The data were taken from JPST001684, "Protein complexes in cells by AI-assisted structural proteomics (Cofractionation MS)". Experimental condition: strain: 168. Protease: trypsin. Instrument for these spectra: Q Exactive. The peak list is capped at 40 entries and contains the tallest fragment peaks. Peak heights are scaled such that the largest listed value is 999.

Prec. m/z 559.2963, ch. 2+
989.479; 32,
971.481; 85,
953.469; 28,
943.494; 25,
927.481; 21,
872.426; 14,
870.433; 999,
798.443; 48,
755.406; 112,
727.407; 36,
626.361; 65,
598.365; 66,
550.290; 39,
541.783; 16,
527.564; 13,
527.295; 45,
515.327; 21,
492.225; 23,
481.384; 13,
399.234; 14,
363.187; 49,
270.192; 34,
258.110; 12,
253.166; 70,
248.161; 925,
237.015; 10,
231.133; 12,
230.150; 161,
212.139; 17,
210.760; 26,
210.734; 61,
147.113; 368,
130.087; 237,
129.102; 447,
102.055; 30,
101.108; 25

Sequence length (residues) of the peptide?
9 amino acid residues.

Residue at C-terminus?
It is lysine (K).

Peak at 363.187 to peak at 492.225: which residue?
Measured gap 129.038 versus residue mass 129.043: a match to glutamate (E).

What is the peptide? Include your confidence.
1. LREQVEDTK - 99%

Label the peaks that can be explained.
| m/z | ion |
|---|---|
| 870.433 | b7 |
| 248.161 | y2 |
| 129.102 | y1-H2O |
| 147.113 | y1 |
| 130.087 | y1-NH3 |
| 230.150 | y2-H2O |
| 755.406 | b6 |
| 971.481 | b8 |
| 253.166 | b2-NH3 |
| 598.365 | a5 |
| 626.361 | b5 |
| 363.187 | y3 |
| 527.295 | b4 |
| 550.290 | parent-H2O++ |
| 727.407 | a6 |
| 270.192 | b2 |
| 102.055 | E immonium |
| 953.469 | b8-H2O |
| 101.108 | K immonium |
| 492.225 | y4 |
| 399.234 | b3 |
| 231.133 | y2-NH3 |
| 258.110 | int EQ |

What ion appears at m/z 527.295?
It is b4 at m/z 527.295: the first 4 residues (LREQ), charge 1+.

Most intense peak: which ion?
For m/z 870.433, the assignment is b7: the first 7 residues (LREQVED), charge 1+.

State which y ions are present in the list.
y1, y2, y3 and y4.